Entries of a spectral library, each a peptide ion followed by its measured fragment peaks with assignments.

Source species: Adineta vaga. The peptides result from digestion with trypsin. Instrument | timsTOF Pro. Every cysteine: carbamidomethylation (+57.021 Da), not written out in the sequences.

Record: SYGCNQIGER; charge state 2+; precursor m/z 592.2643
223.108	24	a2+
251.104	7	b2+
308.125	2	b3+
353.126	2	?
361.184	36	y3+
363.184	2	?
398.688	2	?
423.121	2	?
426.575	2	?
438.703	8	y7++
450.642	2	?
468.153	3	b4+
474.166	2	?
474.269	13	y4+
483.225	2	?
485.254	2	?
495.734	2	?
499.186	2	?
502.901	2	?
514.260	2	?
531.266	2	?
537.172	2	?
548.753	3	y9++
549.248	4	?
560.740	2	?
562.260	4	?
565.173	3	b5-NH3+
565.740	5	?
566.234	4	?
572.217	3	?
573.244	3	?
578.290	3	?
582.195	3	b5+
583.212	2	?
583.254	2	precursor-H2O++
584.316	2	y5-H2O+
585.245	4	?
594.226	4	?
602.327	16	y5+
630.338	3	?
662.317	2	?
671.352	2	?
672.336	5	?
692.256	2	b6-H2O+
699.345	3	y6-NH3+
710.253	6	b6+
716.368	39	y6+
718.287	2	?
719.381	2	?
725.289	2	?
768.374	4	?
769.343	4	?
805.328	2	b7-H2O+
806.308	2	b7-NH3+
808.382	3	?
825.414	2	?
837.384	2	?
843.417	3	?
859.388	2	y7-NH3+
876.401	18	y7+
878.395	2	?
916.401	7	y8-NH3+
917.391	7	?
933.420	100	y8+
Estimated probability: 0.99